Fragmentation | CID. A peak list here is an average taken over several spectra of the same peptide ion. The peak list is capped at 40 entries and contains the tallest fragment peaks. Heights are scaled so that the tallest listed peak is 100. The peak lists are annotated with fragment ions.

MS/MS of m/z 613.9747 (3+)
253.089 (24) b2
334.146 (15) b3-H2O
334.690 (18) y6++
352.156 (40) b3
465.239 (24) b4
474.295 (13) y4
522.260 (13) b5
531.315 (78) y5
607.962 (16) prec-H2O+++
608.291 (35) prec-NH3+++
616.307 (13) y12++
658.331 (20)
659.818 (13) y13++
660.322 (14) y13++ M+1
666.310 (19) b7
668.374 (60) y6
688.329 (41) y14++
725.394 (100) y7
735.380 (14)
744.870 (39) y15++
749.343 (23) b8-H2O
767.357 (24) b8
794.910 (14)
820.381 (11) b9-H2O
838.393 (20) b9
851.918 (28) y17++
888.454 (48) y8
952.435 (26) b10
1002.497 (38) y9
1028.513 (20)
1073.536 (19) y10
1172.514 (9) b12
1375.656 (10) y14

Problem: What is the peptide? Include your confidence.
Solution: HDVLGSGTANYGHGSIVR, probability 0.99